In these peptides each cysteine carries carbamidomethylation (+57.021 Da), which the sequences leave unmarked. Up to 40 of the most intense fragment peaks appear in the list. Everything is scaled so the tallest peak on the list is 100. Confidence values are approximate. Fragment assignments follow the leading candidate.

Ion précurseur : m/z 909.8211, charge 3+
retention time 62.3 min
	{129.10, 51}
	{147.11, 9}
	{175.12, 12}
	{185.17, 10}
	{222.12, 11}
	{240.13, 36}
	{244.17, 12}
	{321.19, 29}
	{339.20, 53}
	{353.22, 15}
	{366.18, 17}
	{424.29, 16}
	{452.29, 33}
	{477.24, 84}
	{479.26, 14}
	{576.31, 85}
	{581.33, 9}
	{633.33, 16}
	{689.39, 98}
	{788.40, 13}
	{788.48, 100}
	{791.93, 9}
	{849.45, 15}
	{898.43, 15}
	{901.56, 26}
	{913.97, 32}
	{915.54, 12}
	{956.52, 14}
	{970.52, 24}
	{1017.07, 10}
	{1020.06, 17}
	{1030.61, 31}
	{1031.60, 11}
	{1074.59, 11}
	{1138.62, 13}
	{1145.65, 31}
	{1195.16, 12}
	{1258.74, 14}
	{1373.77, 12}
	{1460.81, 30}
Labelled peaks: y1 +R at 175.12, y5 at 477.24, y6 +V at 576.31, y7 +L at 689.39, b2 +[Gln->pyro-Glu]-QK at 240.13, b3 +V at 339.20, b4 +L at 452.29, b5 +E at 581.33, b2-H2O at 222.12, b3-H2O at 321.19, a4 at 424.29
What it could be: {"[Gln->pyro-Glu]-QKVLEDSDLKKSDIDEIVLVGGSTR": "99%"}
Modified residues: cyclisation to pyroglutamate on the N-terminus
Elemental formula: C117H199N31O43
Theoretical neutral mass: 2726.4338 Da
Precursor mass error: +2.8 ppm
Taxon: Homo sapiens
Observed mass: 2726.441 Da

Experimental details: The sample comes from Homo sapiens. The sample: clinical group: histologically normal; time: fetal; material: gut; extract: basic reversed-phase peptide fractionation; method: basic reversed-phase fractionation, LTQ Orbitrap Elite; fraction: 06. Fragmentation was carried out by HCD.